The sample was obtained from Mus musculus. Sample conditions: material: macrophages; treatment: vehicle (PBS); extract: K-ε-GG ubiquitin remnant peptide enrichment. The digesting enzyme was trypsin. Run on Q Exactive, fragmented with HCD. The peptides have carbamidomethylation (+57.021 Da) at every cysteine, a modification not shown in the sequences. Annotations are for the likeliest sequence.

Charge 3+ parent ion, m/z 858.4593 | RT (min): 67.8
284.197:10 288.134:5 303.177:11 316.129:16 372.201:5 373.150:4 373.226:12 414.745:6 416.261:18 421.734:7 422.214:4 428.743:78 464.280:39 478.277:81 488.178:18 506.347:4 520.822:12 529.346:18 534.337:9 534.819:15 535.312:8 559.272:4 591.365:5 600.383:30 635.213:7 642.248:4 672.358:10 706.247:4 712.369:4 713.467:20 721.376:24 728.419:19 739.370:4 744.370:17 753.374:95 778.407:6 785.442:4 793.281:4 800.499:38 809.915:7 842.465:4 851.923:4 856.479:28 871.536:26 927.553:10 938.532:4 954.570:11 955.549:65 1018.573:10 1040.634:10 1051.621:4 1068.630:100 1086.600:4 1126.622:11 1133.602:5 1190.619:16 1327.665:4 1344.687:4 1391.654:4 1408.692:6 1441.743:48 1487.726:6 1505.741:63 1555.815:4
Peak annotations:
y2+ 303.177
y3+ 416.261
y4+ 529.346
y5+ 600.383
y6+ 713.467
y7+ 800.499
y8+ 871.536
y9+ 1018.573
y10+ 1133.602
y11+ 1190.619
y12+ 1408.692
y13+ 1505.741
y13++ 753.374
y14++ 809.915
b3+ 284.197
b5+ 534.337
b6+ 591.365
b7+ 728.419
b8+ 856.479
b8++ 428.743
b9+ 955.549
b9++ 478.277
b10+ 1068.630
b10++ 534.819
b14+ 1555.815
b14++ 778.407
b15++ 851.923
y9-CH4SO+ 954.570
y11-CH4SO+ 1126.622
y12-CH4SO+ 1344.687
y12-NH3+ 1391.654
y13-CH4SO+ 1441.743
y13-H2O+ 1487.726
y13-CH4SO++ 721.376
y13-H2O++ 744.370
a5+ 506.347
a9+ 927.553
a10+ 1040.634
internal-PW[+31.9898]-CO 288.134
internal-PW[+31.9898] 316.129
internal-PW[+31.9898]G 373.150
internal-GHQV 422.214
internal-PW[+31.9898]GD 488.178
internal-PW[+31.9898]GDM[+15.9949] 635.213
internal-PW[+31.9898]GDM[+15.9949]A 706.247
Suggested sequence: IGLIHGHQVIPW[+31.9898]GDM[+15.9949]ASLALLQR 0.90
Formula: C115H185N33O32S
Monoisotopic mass: 2572.3584 Da
Precursor error: -0.9 ppm
Intensity explained: 88%
Protein's organism: Mus musculus